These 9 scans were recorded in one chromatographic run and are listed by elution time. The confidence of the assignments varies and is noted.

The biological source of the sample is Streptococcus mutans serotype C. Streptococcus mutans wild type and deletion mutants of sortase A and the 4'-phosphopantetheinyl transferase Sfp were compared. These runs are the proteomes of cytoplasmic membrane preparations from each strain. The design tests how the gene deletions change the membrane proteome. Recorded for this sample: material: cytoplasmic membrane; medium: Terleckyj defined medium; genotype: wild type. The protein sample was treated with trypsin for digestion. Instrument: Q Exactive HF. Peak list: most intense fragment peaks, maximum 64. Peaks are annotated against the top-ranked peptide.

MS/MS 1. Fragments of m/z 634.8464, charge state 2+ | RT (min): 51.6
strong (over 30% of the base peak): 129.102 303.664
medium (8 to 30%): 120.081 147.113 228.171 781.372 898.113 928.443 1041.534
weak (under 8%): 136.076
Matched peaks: y1 +K = 147.113; y7 = 781.372; y8 +F = 928.443; y9 +L = 1041.534; b2 +VK = 228.171; y1-18 = 129.102; immonium F = 120.081; immonium Y = 136.076
Proposed peptides: {"VKLFDVYAGEK": "high"}
Monoisotopic mass: 1267.6812 Da
Bonds covered: 4 of 10
Protein match: Phenylalanine--tRNA ligase beta subunit (pheT, Q8CWX2)
Neutral mass: 1267.678 Da

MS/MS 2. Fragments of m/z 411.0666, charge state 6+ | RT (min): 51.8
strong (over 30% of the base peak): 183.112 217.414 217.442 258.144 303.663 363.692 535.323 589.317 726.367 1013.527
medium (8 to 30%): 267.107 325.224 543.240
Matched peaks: y5 = 589.317; y6 +H = 726.367; y6(2+) = 363.692; y9 +SSI = 1013.527; y2-18 = 258.144; b5-17 = 535.323; HE internal = 267.107; VKP internal = 325.224; PSDDK internal = 543.240
Proposed peptides: {"QVKPVKPSDDKLLSSIHEAIEK": "low"}
Neutral mass: 2460.356 Da

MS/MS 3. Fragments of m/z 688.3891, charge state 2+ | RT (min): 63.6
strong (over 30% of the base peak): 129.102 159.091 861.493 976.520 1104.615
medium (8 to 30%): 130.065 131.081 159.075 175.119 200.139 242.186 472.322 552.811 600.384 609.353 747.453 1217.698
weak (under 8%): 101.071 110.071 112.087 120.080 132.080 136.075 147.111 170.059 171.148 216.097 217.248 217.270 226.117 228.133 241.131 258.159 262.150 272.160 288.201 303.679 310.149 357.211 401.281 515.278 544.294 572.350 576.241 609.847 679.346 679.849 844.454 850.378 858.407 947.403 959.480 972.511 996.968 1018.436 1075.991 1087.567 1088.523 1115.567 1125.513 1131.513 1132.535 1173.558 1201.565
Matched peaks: y1 +R = 175.119; y2 +L = 288.201; y3 +L = 401.281; y4 +A = 472.322; y5 +Q = 600.384; y6 +F = 747.453; y7 +N = 861.493; y8 +D = 976.520; y9 +K = 1104.615; y9(2+) = 552.811; y10 +L = 1217.698; y10(2+) = 609.353; b2 +SA = 159.075; b3 +L = 272.160; b5 +KD = 515.278; y7-17 = 844.454; y8-17 = 959.480; y9-17(2+) = 544.294; a2 = 131.081; LK internal = 242.186; LKD internal = 357.211; immonium Q = 101.071; immonium R-17 = 112.087; immonium F = 120.080
Proposed peptides: {"SALKDNFQALLR": "very high"}
Monoisotopic mass: 1374.7619 Da
Bonds covered: 10 of 11
Protein match: Asp23/Gls24 family envelope stress response protein (IGS65_006670, A0AAX1K0X0)
Neutral mass: 1374.764 Da

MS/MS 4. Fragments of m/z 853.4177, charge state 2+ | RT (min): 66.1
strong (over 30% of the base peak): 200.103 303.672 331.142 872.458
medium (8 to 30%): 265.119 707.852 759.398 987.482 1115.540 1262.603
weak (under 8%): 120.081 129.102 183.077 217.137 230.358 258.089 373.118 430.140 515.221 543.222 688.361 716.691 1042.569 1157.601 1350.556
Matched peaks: y8 = 872.458; y9 +D = 987.482; y10 +Q = 1115.540; y11 +F = 1262.603; y12(2+) +I = 688.361; b2 +AQ = 200.103; b3 +M = 331.142; b2-17 = 183.077; immonium F = 120.081
Proposed peptides: {"AQMIFQDPQASLNSR": "high"}
Monoisotopic mass: 1704.8254 Da
Bonds covered: 6 of 14
Protein match: Oligopeptide transport ATP-binding protein OppF (oppF, P72479)
Neutral mass: 1704.821 Da

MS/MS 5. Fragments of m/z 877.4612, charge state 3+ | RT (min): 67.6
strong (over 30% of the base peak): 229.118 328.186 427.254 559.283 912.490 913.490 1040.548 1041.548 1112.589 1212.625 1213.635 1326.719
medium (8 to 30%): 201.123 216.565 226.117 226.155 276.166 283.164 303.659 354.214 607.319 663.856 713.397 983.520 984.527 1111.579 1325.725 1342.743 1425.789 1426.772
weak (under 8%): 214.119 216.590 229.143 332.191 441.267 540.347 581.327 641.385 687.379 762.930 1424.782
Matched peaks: b2 +LS = 201.123; b12 = 1213.635; b13 +I = 1326.719; b14 +V = 1425.789; DVI internal = 328.186
Proposed peptides: {"LSGSDVINLSQVIVSEQNNVVM(ox)IR": "low"}
Neutral mass: 2629.362 Da

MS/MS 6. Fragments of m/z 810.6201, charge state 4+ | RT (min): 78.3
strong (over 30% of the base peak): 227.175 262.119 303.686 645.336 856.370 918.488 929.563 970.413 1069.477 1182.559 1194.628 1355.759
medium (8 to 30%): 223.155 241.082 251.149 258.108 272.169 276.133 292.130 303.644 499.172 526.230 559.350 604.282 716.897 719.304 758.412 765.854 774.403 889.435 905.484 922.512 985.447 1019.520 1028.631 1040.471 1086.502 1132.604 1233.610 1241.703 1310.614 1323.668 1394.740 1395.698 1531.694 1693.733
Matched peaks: y4 = 604.282; y5 +D = 719.304; y6 +H = 856.370; y7 +N = 970.413; y8 +V = 1069.477; y9 +L = 1182.559; y10 +Q = 1310.614; y12(2+) +GY = 765.854; b2 +FN = 262.119; y8-18(2+) = 526.230; y16-17(2+) = 1040.471
Proposed peptides: {"FNNEATSHEIQFQYGYQLVNHDNWER": "high"}
Monoisotopic mass: 3238.4493 Da
Bonds covered: 9 of 25
Protein match: Uncharacterized protein (IGS65_001465, A0AAX1K3P3)
Neutral mass: 3238.451 Da

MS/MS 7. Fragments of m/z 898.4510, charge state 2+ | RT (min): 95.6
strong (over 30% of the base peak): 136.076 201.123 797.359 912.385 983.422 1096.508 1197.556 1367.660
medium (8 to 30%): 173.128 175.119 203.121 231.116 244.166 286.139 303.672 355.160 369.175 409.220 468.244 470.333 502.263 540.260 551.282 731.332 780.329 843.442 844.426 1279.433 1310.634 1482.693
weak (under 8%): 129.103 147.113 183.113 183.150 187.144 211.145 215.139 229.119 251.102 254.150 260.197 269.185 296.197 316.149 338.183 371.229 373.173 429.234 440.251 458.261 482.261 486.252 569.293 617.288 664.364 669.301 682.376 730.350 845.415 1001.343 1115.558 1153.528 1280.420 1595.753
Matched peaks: y1 +R = 175.119; y2 +Y = 338.183; y3 +A = 409.220; y4 +M = 540.260; y5 +E = 669.301; y6 +Q = 797.359; y7 +D = 912.385; y8 +A = 983.422; y9 +L = 1096.508; y10 +T = 1197.556; y11 +L = 1310.634; y12 +G = 1367.660; y13 +D = 1482.693; b2 +IS = 201.123; b4 +ID = 429.234; b5 +G = 486.252; y6-17 = 780.329; b2-18 = 183.113; b3-18 = 296.197; b5-18 = 468.244; b7-18 = 682.376; a2 = 173.128; a5 = 458.261; LT-28 internal = 187.144; LT internal = 215.139; ID internal = 229.119; IDG internal = 286.139; SID internal = 316.149; SIDG internal = 373.173; immonium Y = 136.076
Proposed peptides: {"ISIDGLTLADQEMAYR": "very high"}
Monoisotopic mass: 1794.8822 Da
Bonds covered: 14 of 15
Protein match: ABC transporter ATP-binding protein (IGS65_005805, A0AAX1K0Q1)
Neutral mass: 1794.887 Da

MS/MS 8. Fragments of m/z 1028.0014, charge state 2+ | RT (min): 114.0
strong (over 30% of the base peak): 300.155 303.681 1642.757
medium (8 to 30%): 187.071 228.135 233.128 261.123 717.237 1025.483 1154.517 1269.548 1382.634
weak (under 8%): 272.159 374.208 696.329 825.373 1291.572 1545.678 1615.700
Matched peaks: y6 = 696.329; y7 +E = 825.373; y9 +SI = 1025.483; y10 +E = 1154.517; y11 +D = 1269.548; y12 +I = 1382.634; y13 +Y = 1545.678; y14 +P = 1642.757; b2 +GE = 187.071; b3 +I = 300.155; a3 = 272.159; PY-28 internal = 233.128; PY internal = 261.123; IPY internal = 374.208
Proposed peptides: {"GEIIPYIDESIEEAYASR": "very high"}
Monoisotopic mass: 2053.9844 Da
Bonds covered: 10 of 17
Protein match: SDR family oxidoreductase (IGS65_004125, A0AAX1K660)
Neutral mass: 2053.988 Da

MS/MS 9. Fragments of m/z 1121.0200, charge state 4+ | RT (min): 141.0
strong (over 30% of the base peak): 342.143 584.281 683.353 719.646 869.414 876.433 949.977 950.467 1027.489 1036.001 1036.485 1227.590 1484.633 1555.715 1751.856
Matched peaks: y3 +DAH = 342.143; y5 +NK = 584.281; y6 +V = 683.353; y7 +W = 869.414; y9 +SA = 1027.489; y11 +SL = 1227.590; y16 = 1751.856; y16(2+) = 876.433; y17(2+) +F = 949.977; y19(2+) +GD = 1036.001; b12 = 1484.633
Proposed peptides: {"VFVDYLNNC(cam)TEEVILDDQGWGDFPVQEASLSAWVNKDAH": "high"}
Monoisotopic mass: 4480.0594 Da
Bonds covered: 10 of 38
Neutral mass: 4480.051 Da